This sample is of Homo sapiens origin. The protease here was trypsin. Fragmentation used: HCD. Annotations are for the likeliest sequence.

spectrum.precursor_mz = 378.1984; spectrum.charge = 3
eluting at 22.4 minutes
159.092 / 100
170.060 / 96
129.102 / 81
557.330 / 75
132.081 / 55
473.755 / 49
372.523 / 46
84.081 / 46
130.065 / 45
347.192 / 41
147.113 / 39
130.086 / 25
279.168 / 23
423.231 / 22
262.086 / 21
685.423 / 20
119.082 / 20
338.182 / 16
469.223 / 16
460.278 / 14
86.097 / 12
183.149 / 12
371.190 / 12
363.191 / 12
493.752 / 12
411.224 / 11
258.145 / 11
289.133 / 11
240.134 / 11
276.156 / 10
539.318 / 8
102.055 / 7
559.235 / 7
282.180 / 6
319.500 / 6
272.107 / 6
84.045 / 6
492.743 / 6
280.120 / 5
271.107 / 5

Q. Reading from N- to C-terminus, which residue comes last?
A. Lysine [K].

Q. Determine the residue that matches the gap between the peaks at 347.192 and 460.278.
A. With a residue mass of 113.084, leucine or isoleucine (L/I) matches the gap of 113.086.

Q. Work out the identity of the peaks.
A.
imm(E-H2O)	84.045
imm(K-NH3)	84.081
imm(L/I)	86.097
imm(E)	102.055
y1-H2O	129.102
y1-NH3	130.086
y1	147.113
imm(W)	159.092
y2-H2O	258.145
internal TC(+57.02)	262.086
y2	276.156
y5²⁺	279.168
b4-NH3²⁺	280.120
internal PIA	282.180
internal C(+57.02)K	289.133
y3	347.192
prec-NH3³⁺	372.523
internal PIAE	411.224
y7²⁺	423.231
y4	460.278
y8²⁺	473.755
y5-H2O	539.318
y5	557.330
b4-NH3	559.235
y6	685.423

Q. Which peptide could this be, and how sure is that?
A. WTC(+57.02)KPIAEK
P(correct): 99%

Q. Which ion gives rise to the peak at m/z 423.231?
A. That's y7²⁺ at m/z 423.231, in other words the last 7 residues (CKPIAEK), charge 2+.

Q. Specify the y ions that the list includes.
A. y1, y2, y3, y4, y5, y6, y7 and y8.

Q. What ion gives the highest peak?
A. The peak at m/z 159.092 comes from imm(W), that is, the immonium ion of tryptophan.